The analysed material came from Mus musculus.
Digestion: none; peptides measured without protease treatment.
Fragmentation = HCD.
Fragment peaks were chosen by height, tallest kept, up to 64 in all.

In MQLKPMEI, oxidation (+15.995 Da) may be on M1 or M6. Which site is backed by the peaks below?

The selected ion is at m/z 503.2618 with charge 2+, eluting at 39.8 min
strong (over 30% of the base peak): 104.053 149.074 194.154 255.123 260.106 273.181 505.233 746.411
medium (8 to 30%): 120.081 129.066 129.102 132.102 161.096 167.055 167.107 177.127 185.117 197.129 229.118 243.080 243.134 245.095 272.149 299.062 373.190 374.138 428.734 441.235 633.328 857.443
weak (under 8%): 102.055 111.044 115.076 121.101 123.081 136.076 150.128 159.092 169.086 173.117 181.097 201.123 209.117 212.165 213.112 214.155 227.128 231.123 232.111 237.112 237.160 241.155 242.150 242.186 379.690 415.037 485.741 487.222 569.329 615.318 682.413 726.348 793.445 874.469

M6, not M1, is consistent with b2 at 260.106, y4 at 505.233 and y6 at 746.411. M6 is the modified position, so the peptide reads MQLKPM[+15.9949]EI.

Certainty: 0.99
Identified fragments: y1 at 132.102, y4 at 505.233, y5 at 633.328, y6 at 746.411, y7 at 874.469, b2 at 260.106, b3 at 373.190, y2-H2O at 243.134, y4-CH4SO at 441.235, y4-H2O at 487.222, y5-CH4SO at 569.329, y5-H2O at 615.318, y6-CH4SO at 682.413, y7-NH3 at 857.443, y7-H2O++ at 428.734, b2-NH3 at 243.080, a2 at 232.111, QL-CO internal at 214.155, QL internal at 242.150, LK internal at 242.186, PM[+15.9949] internal at 245.095, PM[+15.9949]E internal at 374.138, E immonium at 102.055, M immonium at 104.053